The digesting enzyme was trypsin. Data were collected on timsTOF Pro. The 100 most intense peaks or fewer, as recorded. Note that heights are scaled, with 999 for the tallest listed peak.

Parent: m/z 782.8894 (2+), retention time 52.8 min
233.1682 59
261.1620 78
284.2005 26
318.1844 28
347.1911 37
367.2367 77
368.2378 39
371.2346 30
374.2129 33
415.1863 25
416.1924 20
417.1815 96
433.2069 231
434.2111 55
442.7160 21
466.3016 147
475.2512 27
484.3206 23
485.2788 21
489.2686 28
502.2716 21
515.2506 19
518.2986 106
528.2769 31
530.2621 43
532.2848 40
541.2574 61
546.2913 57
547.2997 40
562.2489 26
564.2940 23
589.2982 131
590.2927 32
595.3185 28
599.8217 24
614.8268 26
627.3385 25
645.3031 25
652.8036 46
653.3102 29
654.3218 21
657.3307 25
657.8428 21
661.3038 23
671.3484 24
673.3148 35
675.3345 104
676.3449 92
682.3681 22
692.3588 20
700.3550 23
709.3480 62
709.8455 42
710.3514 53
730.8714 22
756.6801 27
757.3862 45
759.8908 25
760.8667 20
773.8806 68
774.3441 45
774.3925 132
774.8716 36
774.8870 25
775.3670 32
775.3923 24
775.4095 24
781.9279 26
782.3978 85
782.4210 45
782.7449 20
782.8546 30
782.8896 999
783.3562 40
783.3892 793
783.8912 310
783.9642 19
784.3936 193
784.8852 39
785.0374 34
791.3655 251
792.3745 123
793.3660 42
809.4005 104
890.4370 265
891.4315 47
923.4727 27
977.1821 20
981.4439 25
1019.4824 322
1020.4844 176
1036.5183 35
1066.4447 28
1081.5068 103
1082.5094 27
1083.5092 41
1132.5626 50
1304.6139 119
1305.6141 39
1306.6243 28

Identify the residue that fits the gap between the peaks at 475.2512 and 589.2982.
They sit 114.0470 apart, and that matches asparagine (N) (residue mass 114.0429).

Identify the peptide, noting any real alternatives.
#1 FLGDIEVW[Oxidation]NQAEK (90%)

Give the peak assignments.
233.1682: a2 | 261.1620: b2 | 318.1844: b3 | 347.1911: y3 | 416.1924: int(VW[Oxidation]N) | 433.2069: b4 | 434.2111: b4 M+1 | 475.2512: y4 | 518.2986: a5 | 528.2769: b5-H2O | 546.2913: b5 | 547.2997: b5 M+1 | 589.2982: y5 | 652.8036: y11++ | 653.3102: y11++ M+1 | 657.3307: b6-H2O | 675.3345: b6 | 700.3550: y12-H2O++ | 709.3480: y12++ | 709.8455: y12++ M+1 | 710.3514: y12++ M+2 | 773.8806: parent-H2O++ | 774.3441: y6-NH3 | 774.3925: b7 | 782.8896: parent++ | 783.3892: parent++ M+1 | 783.8912: parent++ M+2 | 784.3936: parent++ M+3 | 791.3655: y6 | 792.3745: y6 M+1 | 890.4370: y7 | 1019.4824: y8 | 1020.4844: y8 M+1 | 1132.5626: y9 | 1304.6139: y11 | 1305.6141: y11 M+1 | 1306.6243: y11 M+2